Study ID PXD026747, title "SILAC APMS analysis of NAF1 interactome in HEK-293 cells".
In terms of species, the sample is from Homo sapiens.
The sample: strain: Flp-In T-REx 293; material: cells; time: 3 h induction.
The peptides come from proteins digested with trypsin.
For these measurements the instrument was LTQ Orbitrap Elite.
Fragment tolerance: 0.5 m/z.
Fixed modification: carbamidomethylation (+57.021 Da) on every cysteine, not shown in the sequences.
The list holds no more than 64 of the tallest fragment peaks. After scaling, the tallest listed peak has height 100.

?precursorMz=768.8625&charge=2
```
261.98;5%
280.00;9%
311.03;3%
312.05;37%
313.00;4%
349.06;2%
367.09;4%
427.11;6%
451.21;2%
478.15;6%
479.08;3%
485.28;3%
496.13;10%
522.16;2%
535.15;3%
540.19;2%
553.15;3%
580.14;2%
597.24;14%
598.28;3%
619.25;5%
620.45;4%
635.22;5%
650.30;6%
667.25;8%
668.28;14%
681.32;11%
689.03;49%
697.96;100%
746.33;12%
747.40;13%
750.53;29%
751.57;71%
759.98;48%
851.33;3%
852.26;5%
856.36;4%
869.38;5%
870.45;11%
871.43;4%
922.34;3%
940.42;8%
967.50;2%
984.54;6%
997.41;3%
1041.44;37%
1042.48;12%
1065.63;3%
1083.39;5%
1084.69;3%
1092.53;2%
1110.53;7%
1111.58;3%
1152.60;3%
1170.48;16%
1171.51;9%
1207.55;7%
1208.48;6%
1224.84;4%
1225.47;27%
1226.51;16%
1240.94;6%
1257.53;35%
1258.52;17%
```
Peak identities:
mz,ion
312.05,y2+ +MR[Label:13C(6)]
427.11,y3+ +D
540.19,y4+ +L
597.24,y5+ +G
668.28,y6+ +A
870.45,y8+ +TT
984.54,y9+ +N
1041.44,y10+ +G
1170.48,y11+ +E
1257.53,y12+ +S
697.96,y13++ +H
280.00,b3+ +AAH
367.09,b4+ +S
496.13,b5+ +E
553.15,b6+ +G
667.25,b7+ +N
869.38,b9+ +TT
940.42,b10+ +A
997.41,b11+ +G
1110.53,b12+ +L
1225.47,b13+ +D
522.16,y4-H2O+
580.14,y5-NH3+
261.98,b3-H2O+
349.06,b4-H2O+
478.15,b5-H2O+
535.15,b6-H2O+
851.33,b9-H2O+
852.26,b9-NH3+
922.34,b10-H2O+
1092.53,b12-H2O+
1207.55,b13-H2O+
759.98,p-H2O++
598.28,y5+ 13C
871.43,y8+ 13C
1042.48,y10+ 13C
1111.58,b12+ 13C
1171.51,y11+ 13C
1226.51,b13+ 13C
1258.52,y12+ 13C
Ranking:
* AAHSEGNTTAGLDMR[Label:13C(6)], near certain, 99%
Molecular formula: C54[13C]6H99N21O24S | Precursor mass error: +0.7 ppm | Bond coverage: 11 of 14 | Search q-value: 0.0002 | From protein: T-complex protein 1 subunit beta (CCT2, P78371) | Position in protein: 467-481 | Species: Homo sapiens | Residues the ladder does not order: M14-R15